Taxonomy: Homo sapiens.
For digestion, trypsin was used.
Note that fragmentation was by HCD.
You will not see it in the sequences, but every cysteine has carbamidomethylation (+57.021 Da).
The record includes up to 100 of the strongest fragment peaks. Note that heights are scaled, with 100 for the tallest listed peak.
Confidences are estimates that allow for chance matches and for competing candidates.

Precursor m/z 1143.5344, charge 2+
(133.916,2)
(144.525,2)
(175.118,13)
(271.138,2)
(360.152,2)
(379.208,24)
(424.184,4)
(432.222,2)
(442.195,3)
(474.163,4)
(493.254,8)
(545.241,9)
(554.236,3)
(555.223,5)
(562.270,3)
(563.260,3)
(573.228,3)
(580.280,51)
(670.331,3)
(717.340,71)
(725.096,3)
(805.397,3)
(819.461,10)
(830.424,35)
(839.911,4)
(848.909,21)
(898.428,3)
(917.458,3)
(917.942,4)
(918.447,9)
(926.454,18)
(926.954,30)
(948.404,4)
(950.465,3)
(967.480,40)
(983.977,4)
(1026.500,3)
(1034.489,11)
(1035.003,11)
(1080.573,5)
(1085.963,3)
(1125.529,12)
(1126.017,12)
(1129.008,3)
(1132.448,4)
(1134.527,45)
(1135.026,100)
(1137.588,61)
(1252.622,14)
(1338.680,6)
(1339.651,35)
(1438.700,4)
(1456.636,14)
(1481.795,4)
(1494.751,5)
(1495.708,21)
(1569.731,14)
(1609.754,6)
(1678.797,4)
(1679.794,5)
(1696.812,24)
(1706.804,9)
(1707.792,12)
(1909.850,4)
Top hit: MSTNGVSNGVSN(+0.98)GLHLHSNGFR
Assignment confidence: 98%
Calculated monoisotopic mass: 2285.0607 Da
Precursor error: -2.8 ppm
Matched intensity: 81%
Neutral mass: 2285.054 Da
Residues the ladder does not order: M1-S2, N8-G9, G20-F21
Annotated peaks:
* 175.12 = y1
* 271.14 = int NGV
* 360.15 = int STNG
* 379.21 = y3
* 474.16 = b5-NH3
* 493.25 = y4
* 562.27 = y5-H2O
* 563.26 = y5-NH3
* 573.23 = b6-NH3
* 580.28 = y5
* 670.33 = y12++
* 717.34 = y6
* 805.40 = y15++
* 830.42 = y7
* 839.91 = y16-H2O++
* 848.91 = y16++
* 898.43 = y17++
* 917.94 = y18-H2O++
* 918.45 = y18-NH3++
* 926.95 = y18++
* 950.47 = y8-NH3
* 967.48 = y8
* 983.98 = y19++
* 1034.49 = y20++
* 1080.57 = y9
* 1132.45 = b12-NH3
* 1134.53 = parent-H2O++
* 1135.03 = parent-NH3++
* 1137.59 = y10
* 1252.62 = y11
* 1339.65 = y12
* 1438.70 = y13
* 1456.64 = b15
* 1569.73 = b16
* 1609.75 = y15
* 1678.80 = y16-H2O
* 1679.79 = y16-NH3
* 1696.81 = y16
* 1706.80 = b17